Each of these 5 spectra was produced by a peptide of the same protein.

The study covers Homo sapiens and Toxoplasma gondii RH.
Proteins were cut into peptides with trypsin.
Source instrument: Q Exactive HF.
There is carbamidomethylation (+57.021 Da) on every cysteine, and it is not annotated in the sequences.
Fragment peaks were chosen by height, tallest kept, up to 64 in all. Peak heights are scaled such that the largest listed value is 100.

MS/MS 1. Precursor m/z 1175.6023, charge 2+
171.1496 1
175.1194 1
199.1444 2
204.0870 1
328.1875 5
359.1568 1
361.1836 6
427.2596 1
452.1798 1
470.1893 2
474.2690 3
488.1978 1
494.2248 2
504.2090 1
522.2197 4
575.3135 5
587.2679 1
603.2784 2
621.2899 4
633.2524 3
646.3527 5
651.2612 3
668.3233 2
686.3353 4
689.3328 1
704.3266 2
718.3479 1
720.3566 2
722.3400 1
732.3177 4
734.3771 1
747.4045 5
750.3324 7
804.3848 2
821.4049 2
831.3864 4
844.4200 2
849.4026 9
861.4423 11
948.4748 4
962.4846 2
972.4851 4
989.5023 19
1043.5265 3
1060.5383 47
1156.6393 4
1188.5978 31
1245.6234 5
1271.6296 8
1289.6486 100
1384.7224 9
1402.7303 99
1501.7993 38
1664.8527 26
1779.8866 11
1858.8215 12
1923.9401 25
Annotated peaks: 175.1194 (y1 +R), 361.1836 (y3 +GE), 474.2690 (y4 +I), 575.3135 (y5 +T), 646.3527 (y6 +A), 747.4045 (y7 +T), 861.4423 (y8 +N), 989.5023 (y9 +Q), 1060.5383 (y10 +A), 1188.5978 (y11 +Q), 1289.6486 (y12 +T), 1402.7303 (y13 +I), 1501.7993 (y14 +V), 1664.8527 (y15 +Y), 1779.8866 (y16 +D), 1923.9401 (y18 +GS), 962.4846 (y18²⁺), 199.1444 (b2 +VV), 328.1875 (b3 +E), 427.2596 (b4 +V), 686.3353 (b7 +GSD), 849.4026 (b8 +Y), 948.4748 (b9 +V), 844.4200 (y8-NH3), 972.4851 (y9-NH3), 1271.6296 (y12-H2O), 1384.7224 (y13-H2O), 668.3233 (b7-H2O), 831.3864 (b8-H2O), 171.1496 (a2), 821.4049 (a8), 359.1568 (int VGSD)
Proposed peptide: VVEVGSDYVITQAQNTATIGER
Conf.: 99%
Could also be: none found

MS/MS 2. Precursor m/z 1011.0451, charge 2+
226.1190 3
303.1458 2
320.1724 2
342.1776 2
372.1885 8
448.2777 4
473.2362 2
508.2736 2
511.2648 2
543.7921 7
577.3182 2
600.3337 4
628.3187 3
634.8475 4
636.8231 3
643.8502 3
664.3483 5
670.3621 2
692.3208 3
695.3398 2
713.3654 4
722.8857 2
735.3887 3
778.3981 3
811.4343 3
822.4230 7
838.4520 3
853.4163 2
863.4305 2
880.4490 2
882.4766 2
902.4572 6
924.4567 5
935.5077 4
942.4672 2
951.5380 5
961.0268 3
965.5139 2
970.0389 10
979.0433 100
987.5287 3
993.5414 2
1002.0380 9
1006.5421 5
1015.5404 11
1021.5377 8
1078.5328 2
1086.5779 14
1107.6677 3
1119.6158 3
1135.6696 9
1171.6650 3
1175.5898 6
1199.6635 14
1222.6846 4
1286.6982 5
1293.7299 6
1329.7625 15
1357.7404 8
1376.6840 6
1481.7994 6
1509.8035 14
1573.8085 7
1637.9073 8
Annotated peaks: 448.2777 (y4), 577.3182 (y5 +E), 664.3483 (y6 +S), 735.3887 (y7 +A), 822.4230 (y8 +S), 935.5077 (y9 +L), 1006.5421 (y10 +A), 1329.7625 (y13 +PIL), 320.1724 (b2 +YR), 692.3208 (b5 +PM[+15.9949]Q), 902.4572 (b7 +PI), 1015.5404 (b8 +L), 1086.5779 (b9 +A), 543.7921 (b9²⁺), 1199.6635 (b10 +L), 600.3337 (b10²⁺), 1286.6982 (b11 +S), 643.8502 (b11²⁺), 1357.7404 (b12 +A), 722.8857 (b13²⁺ +S), 1573.8085 (b14 +E), 1637.9073 (y16-CH4SO), 303.1458 (b2-NH3), 628.3187 (b5-CH4SO), 951.5380 (b8-CH4SO), 1135.6696 (b10-CH4SO), 634.8475 (b11-H2O²⁺), 1293.7299 (b12-CH4SO), 670.3621 (b12-H2O²⁺), 1509.8035 (b14-CH4SO), 778.3981 (b14-H2O²⁺), 1171.6650 (a10), 979.0433 (prec-CH4SO²⁺), 1002.0380 (prec-H2O²⁺)
Proposed peptide: YRPM[+15.9949]QPILALSASESTIK
Conf.: 99%
Could also be: none found

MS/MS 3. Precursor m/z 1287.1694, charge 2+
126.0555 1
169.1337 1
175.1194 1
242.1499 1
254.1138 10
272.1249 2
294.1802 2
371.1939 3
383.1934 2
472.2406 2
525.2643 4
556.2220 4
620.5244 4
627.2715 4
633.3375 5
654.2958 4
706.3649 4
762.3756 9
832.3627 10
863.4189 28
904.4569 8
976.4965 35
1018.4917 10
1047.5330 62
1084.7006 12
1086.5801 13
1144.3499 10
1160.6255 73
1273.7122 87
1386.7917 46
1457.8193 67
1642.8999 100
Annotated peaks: 175.1194 (y1 +R), 633.3375 (y6), 762.3756 (y7 +E), 863.4189 (y8 +T), 976.4965 (y9 +L), 1047.5330 (y10 +A), 1160.6255 (y11 +L), 1273.7122 (y12 +I), 1386.7917 (y13 +I), 1457.8193 (y14 +A), 1642.8999 (y16 +NA), 242.1499 (b3 +AAV), 371.1939 (b4 +E), 472.2406 (b5 +T), 832.3627 (b8 +AEC), 525.2643 (b6-H2O)
Proposed peptide: AAVETAECVNAAIILALTETGQTAR
Conf.: 99%
Could also be: none found

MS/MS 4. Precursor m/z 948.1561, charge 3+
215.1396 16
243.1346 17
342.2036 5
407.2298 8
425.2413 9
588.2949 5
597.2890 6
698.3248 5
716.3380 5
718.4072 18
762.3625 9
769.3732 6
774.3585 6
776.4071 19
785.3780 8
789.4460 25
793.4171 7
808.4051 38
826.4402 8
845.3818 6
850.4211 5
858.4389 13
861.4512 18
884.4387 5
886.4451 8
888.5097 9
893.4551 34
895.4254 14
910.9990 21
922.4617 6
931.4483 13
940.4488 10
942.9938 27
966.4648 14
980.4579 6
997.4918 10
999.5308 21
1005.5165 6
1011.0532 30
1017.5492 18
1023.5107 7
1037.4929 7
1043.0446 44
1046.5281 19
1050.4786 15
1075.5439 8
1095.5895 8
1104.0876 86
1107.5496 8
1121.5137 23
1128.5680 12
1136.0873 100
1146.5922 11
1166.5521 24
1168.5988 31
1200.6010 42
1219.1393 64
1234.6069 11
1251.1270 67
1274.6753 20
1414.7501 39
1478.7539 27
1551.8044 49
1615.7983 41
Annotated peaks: 718.4072 (y7), 789.4460 (y8 +A), 888.5097 (y9 +V), 1017.5492 (y10 +E), 1146.5922 (y11 +E), 1274.6753 (y12 +K), 1478.7539 (y14 +GM[+15.9949]), 1615.7983 (y15 +H), 808.4051 (y15²⁺), 893.4551 (y17²⁺ +AV), 942.9938 (y18²⁺ +V), 999.5308 (y19²⁺ +I), 1043.0446 (y20²⁺ +S), 1136.0873 (y22²⁺ +GE), 1200.6010 (y23²⁺ +E), 1251.1270 (y24²⁺ +T), 243.1346 (b2 +EL), 342.2036 (b3 +V), 845.3818 (b8), 1128.5680 (b11 +IVA), 1414.7501 (y14-CH4SO), 1551.8044 (y15-CH4SO), 776.4071 (y15-CH4SO²⁺), 884.4387 (y17-H2O²⁺), 1011.0532 (y20-CH4SO²⁺), 1104.0876 (y22-CH4SO²⁺), 1168.5988 (y23-CH4SO²⁺), 425.2413 (b4-H2O), 940.4488 (b9-H2O), 215.1396 (a2)
Proposed peptide: ELVTEGESIVAVHGM[+15.9949]KEEVAGSSNLLK
Conf.: 99%
Could also be: none found

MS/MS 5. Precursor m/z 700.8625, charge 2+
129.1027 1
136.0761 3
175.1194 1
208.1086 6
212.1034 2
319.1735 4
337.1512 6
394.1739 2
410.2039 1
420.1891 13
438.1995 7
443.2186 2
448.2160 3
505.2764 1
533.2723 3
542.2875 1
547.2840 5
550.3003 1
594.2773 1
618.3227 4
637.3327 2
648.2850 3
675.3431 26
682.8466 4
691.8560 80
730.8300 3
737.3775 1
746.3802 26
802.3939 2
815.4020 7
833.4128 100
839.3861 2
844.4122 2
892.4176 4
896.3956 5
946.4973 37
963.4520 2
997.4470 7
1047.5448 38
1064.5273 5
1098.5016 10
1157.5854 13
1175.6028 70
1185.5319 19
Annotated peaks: 175.1194 (y1 +R), 319.1735 (y3 +SG), 448.2160 (y4 +E), 547.2840 (y5 +V), 618.3227 (y6 +A), 675.3431 (y7 +G), 746.3802 (y8 +A), 833.4128 (y9 +S), 946.4973 (y10 +L), 1047.5448 (y11 +T), 1175.6028 (y12 +Q), 815.4020 (y9-H2O), 1157.5854 (y12-H2O), 208.1086 (b2-H2O), 337.1512 (b3-NH3), 438.1995 (b4-NH3), 550.3003 (b5-H2O), 637.3327 (b6-H2O), 691.8560 (prec-H2O²⁺)
Proposed peptide: QPQTLSAGAVESGR
Conf.: 99%
Could also be: none found

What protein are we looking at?
Pyruvate kinase (BN1205_077720, A0A0F7UWM4, Toxoplasma gondii).

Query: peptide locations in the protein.
QPQTLSAGAVESGR (5-18), VVEVGSDYVITQAQNTATIGER (189-210), AAVETAECVNAAIILALTETGQTAR (420-444), YRPMQPILALSASESTIK (449-466), ELVTEGESIVAVHGMKEEVAGSSNLLK (500-526).

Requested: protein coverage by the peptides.
Residues covered: 106; residues in the protein: 531; coverage: 20%.